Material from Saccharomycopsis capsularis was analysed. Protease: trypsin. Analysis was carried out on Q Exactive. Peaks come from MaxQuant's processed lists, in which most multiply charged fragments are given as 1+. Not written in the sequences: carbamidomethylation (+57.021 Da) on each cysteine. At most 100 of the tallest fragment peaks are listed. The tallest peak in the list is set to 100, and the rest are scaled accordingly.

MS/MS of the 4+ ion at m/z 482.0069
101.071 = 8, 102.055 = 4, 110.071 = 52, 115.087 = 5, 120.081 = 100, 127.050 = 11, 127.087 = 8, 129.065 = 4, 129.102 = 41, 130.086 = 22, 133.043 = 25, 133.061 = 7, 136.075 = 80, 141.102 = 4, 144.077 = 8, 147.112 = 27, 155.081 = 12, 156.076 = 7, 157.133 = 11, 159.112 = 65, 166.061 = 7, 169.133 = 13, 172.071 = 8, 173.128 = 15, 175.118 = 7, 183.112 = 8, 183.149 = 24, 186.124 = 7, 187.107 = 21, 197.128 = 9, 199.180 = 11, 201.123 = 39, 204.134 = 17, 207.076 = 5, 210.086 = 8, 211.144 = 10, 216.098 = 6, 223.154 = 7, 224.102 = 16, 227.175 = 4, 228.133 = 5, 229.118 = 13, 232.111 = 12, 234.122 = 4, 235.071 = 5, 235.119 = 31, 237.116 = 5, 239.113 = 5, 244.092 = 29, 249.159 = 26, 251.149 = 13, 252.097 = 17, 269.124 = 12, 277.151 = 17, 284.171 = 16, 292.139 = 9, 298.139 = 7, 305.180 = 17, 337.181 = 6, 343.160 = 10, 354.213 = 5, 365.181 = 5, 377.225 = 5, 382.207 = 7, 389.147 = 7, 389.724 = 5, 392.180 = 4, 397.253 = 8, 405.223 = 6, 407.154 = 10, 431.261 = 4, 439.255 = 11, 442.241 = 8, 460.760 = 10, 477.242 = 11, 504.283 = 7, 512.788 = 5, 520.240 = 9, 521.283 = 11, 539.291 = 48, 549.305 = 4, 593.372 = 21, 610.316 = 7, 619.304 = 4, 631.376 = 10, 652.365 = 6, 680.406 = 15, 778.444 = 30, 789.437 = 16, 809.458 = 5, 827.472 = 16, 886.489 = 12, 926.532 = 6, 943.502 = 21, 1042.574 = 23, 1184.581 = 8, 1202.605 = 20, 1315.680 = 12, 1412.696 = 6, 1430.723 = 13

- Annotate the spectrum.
  147.112 y1 +K, 204.134 y2 +G, 305.180 y3 +T, 442.241 y4 +H, 539.291 y5 +P, 789.437 y7 +HI, 886.489 y8 +P, 943.502 y9 +G, 1042.574 y10 +V, 1202.605 y11 +C, 1315.680 y12 +L, 1430.723 y13 +D, 172.071 b2 +NG, 269.124 b3 +P, 382.207 b4 +L, 610.316 b6 +ID, 129.102 y1-18, 130.086 y1-17, 186.124 y2-18, 187.107 y2-17, 521.283 y5-18, 512.788 y10-18(2+), 1184.581 y11-18, 1412.696 y13-18, 252.097 b3-17, 365.181 b4-17, 144.077 a2, 354.213 a4, 292.139 int. GPH, 389.147 int. DLC, 405.223 int. GPHI, 439.255 int. PLID, 110.071 H immonium, 133.043 C(cam) immonium

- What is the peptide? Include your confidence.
  NGPLIDLCVGPHIPHTGK (99%)